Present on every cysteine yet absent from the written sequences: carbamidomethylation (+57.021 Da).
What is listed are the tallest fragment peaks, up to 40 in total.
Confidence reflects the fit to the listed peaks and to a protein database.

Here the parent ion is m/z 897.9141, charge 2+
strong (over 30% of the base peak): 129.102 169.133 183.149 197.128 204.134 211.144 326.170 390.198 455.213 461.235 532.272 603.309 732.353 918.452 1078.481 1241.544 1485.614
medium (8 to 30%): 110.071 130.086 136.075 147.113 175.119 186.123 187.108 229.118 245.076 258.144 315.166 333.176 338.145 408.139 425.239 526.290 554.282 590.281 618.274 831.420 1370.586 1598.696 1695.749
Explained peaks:
147.11,y1
204.13,y2
333.18,y3
390.20,y4
461.24,y5
532.27,y6
603.31,y7
732.35,y8
831.42,y9
918.45,y10
1078.48,y11
1241.54,y12
1370.59,y13
1485.61,y14
1598.70,y15
1695.75,y16
197.13,b2
425.24,b4
554.28,b5
129.10,y1-H2O
130.09,y1-NH3
186.12,y2-H2O
187.11,y2-NH3
315.17,y3-H2O
169.13,a2
526.29,a5
183.15,internal PI-CO
211.14,internal PI
229.12,internal ID
245.08,internal DE
326.17,internal PID
408.14,internal DEY
455.21,internal PIDE
618.27,internal PIDEY
136.08,Imm-Y
Match: VPIDEYCSVEAAAGEGK, 99%
Modified residues: only the fixed ones
Calculated monoisotopic mass: 1793.8142 Da
Error: -0.3 ppm
Bond coverage: 16 of 16
Neutral mass: 1793.814 Da
Stretches of unproven order: none

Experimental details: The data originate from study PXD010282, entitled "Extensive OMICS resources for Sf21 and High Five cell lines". Species listed for the study: Spodoptera frugiperda and Trichoplusia ni. Recorded for this sample: strain: Sf21; material: cells; extract: tryptic peptides, high pH reversed-phase prefractionated; method: MaxQuant Andromeda peak list, HCD FTMS. The protease here was trypsin. The peak lists were processed by MaxQuant, which moves fragments of known charge to their 1+ m/z.